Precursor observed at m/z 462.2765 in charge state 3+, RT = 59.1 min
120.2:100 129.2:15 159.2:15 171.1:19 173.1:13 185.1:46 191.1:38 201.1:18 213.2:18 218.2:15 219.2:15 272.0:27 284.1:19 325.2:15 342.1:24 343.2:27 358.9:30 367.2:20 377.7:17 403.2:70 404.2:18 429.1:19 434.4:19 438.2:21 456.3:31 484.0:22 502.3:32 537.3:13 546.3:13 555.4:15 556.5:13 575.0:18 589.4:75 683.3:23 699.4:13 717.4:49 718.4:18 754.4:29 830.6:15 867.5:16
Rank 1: VLAVTALGASVGQAK
Estimated confidence: near certain
PTMs: none
Chemical formula: C61H109N17O19
Precursor error: -0.6 ppm
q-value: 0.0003
Protein match: Phosphoribosylamine--glycine ligase (purD, A0AAX3WDQ7)
Residues: 386-400
Measured neutral mass: 1383.808 Da
Residues the ladder does not order: V1-L2, V4-A6, G8-A9, G12-Q13, A14-K15
Peak assignments: y6 (589.4); y4 (403.2); y8 (717.4); a2 (185.1); y5 (502.3); precursor-H2O³⁺ (456.3); b3 (284.1); y4 13C (404.2); b2 (213.2); y2-NH3 (201.1); y8 13C (718.4); y1-H2O (129.2); b6 (555.4); y9 (830.6); y2 (218.2); b6-H2O (537.3)

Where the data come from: Source species: Methylorubrum extorquens PA1. The sample: strain: PA1; material: bacterial cells. Digested with trypsin. Note that the data were acquired on Orbitrap Fusion with HCD fragmentation. Fragment masses are of low resolution, good to about 0.5 m/z.